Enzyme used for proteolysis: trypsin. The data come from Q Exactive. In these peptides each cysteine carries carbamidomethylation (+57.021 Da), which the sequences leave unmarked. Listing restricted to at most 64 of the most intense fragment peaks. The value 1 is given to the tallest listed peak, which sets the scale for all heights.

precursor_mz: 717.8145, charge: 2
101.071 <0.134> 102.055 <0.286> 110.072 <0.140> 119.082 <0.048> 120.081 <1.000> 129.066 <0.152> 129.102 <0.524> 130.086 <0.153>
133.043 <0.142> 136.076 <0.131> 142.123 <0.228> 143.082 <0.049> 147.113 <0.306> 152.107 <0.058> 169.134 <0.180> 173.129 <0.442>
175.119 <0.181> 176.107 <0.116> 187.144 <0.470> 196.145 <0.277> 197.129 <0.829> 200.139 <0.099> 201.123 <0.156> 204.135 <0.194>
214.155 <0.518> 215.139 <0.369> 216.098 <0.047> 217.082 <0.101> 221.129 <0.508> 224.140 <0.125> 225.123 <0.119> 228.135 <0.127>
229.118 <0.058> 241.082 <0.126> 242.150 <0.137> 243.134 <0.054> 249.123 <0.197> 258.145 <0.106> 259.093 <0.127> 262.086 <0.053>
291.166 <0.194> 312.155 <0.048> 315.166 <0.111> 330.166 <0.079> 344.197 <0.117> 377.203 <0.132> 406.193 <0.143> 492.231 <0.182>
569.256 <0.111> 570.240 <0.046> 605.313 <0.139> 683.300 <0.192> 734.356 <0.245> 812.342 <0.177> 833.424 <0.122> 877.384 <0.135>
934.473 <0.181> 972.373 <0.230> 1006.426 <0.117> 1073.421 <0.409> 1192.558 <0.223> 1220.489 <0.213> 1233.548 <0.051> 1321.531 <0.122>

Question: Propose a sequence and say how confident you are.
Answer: ITFTCENYDSGK
Conf.: firm

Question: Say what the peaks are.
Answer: imm E 102.055; imm F 120.081; y1-18 129.102; y1-17 130.086; imm C(cam) 133.043; imm Y 136.076; y1 147.113; a2 187.144; b2-18 197.129; y2 204.135; b2 215.139; internal TF-28 221.129; internal TF 249.123; internal TC 262.086; y3 291.166; b3-18 344.197; y4 406.193; y5 569.256; y6 683.300; y7 812.342; y8 972.373; y9 1073.421; y10 1220.489; y11 1321.531

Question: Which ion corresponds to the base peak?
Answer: m/z: 120.081 | Ion: imm F | Description: the immonium ion of phenylalanine

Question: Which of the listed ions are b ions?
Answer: b2.

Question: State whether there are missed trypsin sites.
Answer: No missed sites.